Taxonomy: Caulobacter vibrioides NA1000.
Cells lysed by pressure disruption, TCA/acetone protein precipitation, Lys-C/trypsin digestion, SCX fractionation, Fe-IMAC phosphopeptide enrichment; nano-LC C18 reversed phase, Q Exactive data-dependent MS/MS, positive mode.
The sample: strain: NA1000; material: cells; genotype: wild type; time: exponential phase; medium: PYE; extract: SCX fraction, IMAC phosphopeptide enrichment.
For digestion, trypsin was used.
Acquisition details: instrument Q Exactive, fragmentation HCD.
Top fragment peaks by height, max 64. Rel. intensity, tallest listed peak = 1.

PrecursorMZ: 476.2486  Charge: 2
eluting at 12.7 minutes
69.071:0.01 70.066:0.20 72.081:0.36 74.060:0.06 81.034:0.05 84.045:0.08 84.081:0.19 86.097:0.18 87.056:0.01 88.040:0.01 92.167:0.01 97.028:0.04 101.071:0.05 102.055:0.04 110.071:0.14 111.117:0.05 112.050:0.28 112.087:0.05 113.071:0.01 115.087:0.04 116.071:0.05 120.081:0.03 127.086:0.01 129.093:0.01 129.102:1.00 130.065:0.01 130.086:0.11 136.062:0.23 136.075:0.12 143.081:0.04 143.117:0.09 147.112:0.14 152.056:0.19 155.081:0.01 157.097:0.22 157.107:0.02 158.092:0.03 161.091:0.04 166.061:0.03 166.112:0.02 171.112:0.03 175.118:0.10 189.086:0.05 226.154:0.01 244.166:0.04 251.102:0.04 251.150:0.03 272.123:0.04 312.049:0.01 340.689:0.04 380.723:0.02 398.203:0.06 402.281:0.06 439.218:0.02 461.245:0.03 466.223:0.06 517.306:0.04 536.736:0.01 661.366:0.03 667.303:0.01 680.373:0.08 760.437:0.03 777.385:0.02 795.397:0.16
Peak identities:
147.112 y1 +K
402.281 y3 +RV
517.306 y4 +D
680.373 y5 +Y
340.689 y5++
795.397 y6 +D
398.203 y6++
157.097 b2 +GV
272.123 b3 +D
130.086 y1-NH3
777.385 y6-H2O
129.102 a2
72.081 imm V
84.081 imm K-NH3
88.040 imm D
112.087 imm R-NH3
136.075 imm Y
Matches:
1. GVDYDRVK - secure, 98%
Formula: C41H66N12O14 | Calculated mass: 950.4821 Da | Intensity explained: 51% | Protein: Serine-pyruvate aminotransferase (CCNA_02687, A0A0H3CB84) | Position in protein: 350-357 | Protein's organism: Caulobacter vibrioides | Order not shown by the fragments: G1-V2, R6-V7